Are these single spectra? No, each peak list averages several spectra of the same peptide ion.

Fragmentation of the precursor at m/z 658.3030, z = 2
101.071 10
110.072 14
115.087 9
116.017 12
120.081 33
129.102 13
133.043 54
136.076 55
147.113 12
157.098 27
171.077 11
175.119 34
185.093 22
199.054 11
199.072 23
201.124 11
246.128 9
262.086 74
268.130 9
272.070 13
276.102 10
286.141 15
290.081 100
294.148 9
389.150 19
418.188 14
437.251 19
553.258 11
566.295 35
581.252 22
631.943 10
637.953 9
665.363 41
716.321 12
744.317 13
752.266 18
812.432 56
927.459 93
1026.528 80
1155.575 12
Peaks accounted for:
175.119 y1
437.251 y3
566.295 y4
665.363 y5
812.432 y6
927.459 y7
1026.528 y8
1155.575 y9
290.081 b2
389.150 b3
272.070 b2-18
133.043 a1
262.086 a2
120.081 F immonium
136.076 Y immonium
Rank 1: C[+57.0215]EVDFVEYVR, probability 0.99
Mods: carbamidomethylation on C1
Formula: C58H86N14O19S
Calculated monoisotopic mass: 1314.5914 Da
Matched intensity: 68%
Bond coverage: 8 of 9
Protein: Protein S100-A3 (S100A3, P33764)
Protein positions: 68-77

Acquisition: Sample: Homo sapiens. Fragment ions were generated by HCD.